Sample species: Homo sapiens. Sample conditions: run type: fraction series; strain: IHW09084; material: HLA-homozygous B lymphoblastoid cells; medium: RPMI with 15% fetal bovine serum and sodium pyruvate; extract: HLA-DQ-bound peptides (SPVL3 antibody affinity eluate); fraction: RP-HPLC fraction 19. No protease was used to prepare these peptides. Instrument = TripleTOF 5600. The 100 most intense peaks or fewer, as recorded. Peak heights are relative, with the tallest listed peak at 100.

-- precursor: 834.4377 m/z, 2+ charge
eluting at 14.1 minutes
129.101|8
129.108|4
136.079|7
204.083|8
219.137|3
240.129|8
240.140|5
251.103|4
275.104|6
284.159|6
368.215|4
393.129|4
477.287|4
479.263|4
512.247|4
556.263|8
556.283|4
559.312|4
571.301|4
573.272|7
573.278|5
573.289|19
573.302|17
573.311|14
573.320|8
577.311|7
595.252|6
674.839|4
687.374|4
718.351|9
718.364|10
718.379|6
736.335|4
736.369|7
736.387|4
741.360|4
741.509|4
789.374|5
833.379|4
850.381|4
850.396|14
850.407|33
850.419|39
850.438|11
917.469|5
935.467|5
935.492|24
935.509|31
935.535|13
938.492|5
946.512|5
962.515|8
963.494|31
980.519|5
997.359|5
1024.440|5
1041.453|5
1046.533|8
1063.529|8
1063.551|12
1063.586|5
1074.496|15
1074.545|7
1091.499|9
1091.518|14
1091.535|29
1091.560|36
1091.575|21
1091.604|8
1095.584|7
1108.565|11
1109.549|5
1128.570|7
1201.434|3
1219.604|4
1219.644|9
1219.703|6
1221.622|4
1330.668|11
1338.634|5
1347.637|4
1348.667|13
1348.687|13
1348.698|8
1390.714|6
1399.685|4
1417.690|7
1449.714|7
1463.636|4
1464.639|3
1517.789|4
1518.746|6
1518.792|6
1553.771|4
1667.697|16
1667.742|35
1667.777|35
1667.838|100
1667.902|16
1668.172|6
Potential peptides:
  RTLSDYNIQKESTL (near certain)
PTMs: none
Calculated monoisotopic mass: 1666.8526 Da
Precursor mass error: +4.9 ppm
Explained intensity: 26%
Bond coverage: 8 of 13
Residues whose order the peaks leave open: R1-D5, T13-L14
Peak identities: {"577.311": "y5", "1095.584": "y9", "573.302": "b5", "736.369": "b6", "850.407": "b7", "963.494": "b8", "1091.560": "b9", "1219.644": "b10", "1348.687": "b11", "674.839": "b11(2+)", "718.364": "b12(2+)", "559.312": "y5-18", "687.374": "y6-18", "556.263": "b5-17", "718.351": "b6-18", "1330.668": "b11-18", "1417.690": "b12-18", "1518.746": "b13-18", "935.492": "a8", "1063.551": "a9", "136.079": "imm. Y"}